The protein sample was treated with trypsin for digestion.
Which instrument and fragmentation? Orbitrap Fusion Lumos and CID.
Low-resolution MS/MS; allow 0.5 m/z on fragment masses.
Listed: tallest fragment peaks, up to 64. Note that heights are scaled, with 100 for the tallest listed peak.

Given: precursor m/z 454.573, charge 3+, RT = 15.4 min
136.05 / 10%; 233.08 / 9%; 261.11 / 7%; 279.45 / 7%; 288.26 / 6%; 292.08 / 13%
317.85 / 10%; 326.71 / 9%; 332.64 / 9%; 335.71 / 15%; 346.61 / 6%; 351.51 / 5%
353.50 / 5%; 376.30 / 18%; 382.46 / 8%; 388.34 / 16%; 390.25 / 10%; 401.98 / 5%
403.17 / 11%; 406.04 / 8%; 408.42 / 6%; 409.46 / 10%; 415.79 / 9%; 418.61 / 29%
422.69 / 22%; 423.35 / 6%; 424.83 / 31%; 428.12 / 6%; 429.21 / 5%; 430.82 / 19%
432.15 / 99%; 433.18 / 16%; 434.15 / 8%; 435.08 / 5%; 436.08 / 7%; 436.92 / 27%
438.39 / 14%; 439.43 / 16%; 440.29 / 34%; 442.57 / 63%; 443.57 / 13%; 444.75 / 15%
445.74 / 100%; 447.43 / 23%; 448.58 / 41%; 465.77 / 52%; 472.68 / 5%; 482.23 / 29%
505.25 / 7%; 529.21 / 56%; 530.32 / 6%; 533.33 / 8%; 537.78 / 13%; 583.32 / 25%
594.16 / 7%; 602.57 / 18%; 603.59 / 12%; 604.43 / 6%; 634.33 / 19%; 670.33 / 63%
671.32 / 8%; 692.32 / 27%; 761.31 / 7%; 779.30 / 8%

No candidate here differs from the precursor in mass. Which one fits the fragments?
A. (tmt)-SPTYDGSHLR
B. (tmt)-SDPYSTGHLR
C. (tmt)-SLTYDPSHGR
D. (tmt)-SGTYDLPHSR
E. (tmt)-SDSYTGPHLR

B; (tmt)-SDPYSTGHLR. Matched ions (b and y): 4 for A, 14 for B, 2 for C, 1 for D and 7 for E.

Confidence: 99%
Marked peaks: b2 (432.15), y6 (670.33), b3 (529.21), y8^2 (465.77), parent-H2O^3 (448.58), y4 (482.23), b4 (692.32), y5 (583.32), b2+i (433.18), y6^2 (335.71), b8^2 (537.78), y5^2 (292.08), immonium Y (136.05), b5^2 (390.25), y6+i (671.32), b5 (779.30), b5-H2O (761.31), b9^2 (594.16), b3+i (530.32), y2 (288.26)